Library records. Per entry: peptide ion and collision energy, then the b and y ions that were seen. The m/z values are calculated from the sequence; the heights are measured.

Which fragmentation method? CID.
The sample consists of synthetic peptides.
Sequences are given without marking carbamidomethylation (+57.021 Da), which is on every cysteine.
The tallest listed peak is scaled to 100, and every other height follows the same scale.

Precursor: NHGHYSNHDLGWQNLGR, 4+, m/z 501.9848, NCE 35
175.119: 2% "y1"
223.598: 2% "b4++"
230.137: 2% "y4++"
232.140: 24% "y2"
232.766: 1% "b6+++"
252.109: 3% "b2"
294.167: 8% "y5++"
305.130: 3% "b5++"
345.224: 24% "y3"
348.646: 2% "b6++"
354.809: 8% "b9+++"
387.206: 6% "y6++"
392.504: 17% "b10+++"
405.668: 1% "b7++"
411.511: 15% "b11+++"
415.717: 3% "y7++"
437.218: 1% "y11+++"
446.189: 6% "b4"
459.267: 90% "y4"
466.229: 2% "y12+++"
472.259: 6% "y8++"
474.197: 100% "b8++"
516.224: 58% "b13+++"
531.710: 13% "b9++"
554.238: 49% "b14+++"
585.277: 5% "y15+++"
587.326: 26% "y5"
588.253: 22% "b10++"
591.933: 14% "b15+++"
598.302: 2% "y10++"
609.253: 4% "b5"
610.940: 1% "b16+++"
616.763: 63% "b11++"
630.963: 2% "y16+++"
696.285: 11% "b6"
698.839: 2% "y12++"
709.803: 44% "b12++"
773.832: 24% "b13++"
830.427: 4% "y7"
830.854: 17% "b14++"

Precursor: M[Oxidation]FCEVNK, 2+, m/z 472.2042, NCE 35
147.113: 18% "y1"
245.137: 2% "y4++"
261.156: 26% "y2"
295.111: 22% "b2"
325.152: 6% "y5++"
360.224: 21% "y3"
398.687: 10% "y6++"
455.142: 76% "b3"
489.267: 26% "y4"
584.184: 20% "b4"
649.297: 100% "y5"
683.253: 25% "b5"
796.366: 17% "y6"
797.296: 50% "b6"

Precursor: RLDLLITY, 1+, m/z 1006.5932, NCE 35
385.219: 100% "b3"
498.303: 26% "b4"
611.388: 34% "b5"
724.472: 45% "b6"
825.519: 55% "b7"

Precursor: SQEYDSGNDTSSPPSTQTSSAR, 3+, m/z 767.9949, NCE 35
345.140: 2% "b3"
467.733: 5% "y9++"
508.204: 5% "b4"
516.259: 100% "y10++"
521.268: 2% "y5"
559.775: 14% "y11++"
603.291: 2% "y12++"
623.231: 5% "b5"
649.326: 5% "y6"
653.815: 5% "y13++"
710.263: 5% "b6"
750.374: 47% "y7"
796.861: 5% "y16++"
840.377: 5% "y17++"
897.890: 5% "y18++"
934.459: 9% "y9"
1031.512: 16% "y10"
1043.943: 2% "y20++"
1097.402: 2% "b10"
1118.544: 2% "y11"
1184.434: 5% "b11"
1271.466: 19% "b12"

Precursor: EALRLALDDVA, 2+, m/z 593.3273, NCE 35
304.150: 2% "y3"
419.177: 3% "y4"
470.272: 2% "b4"
493.287: 2% "y9++"
499.269: 20% "b9++"
532.261: 6% "y5"
548.803: 100% "b10++"
583.356: 3% "b5"
654.393: 8% "b6"
767.477: 11% "b7"
882.504: 7% "b8"
985.568: 1% "y9"
997.531: 16% "b9"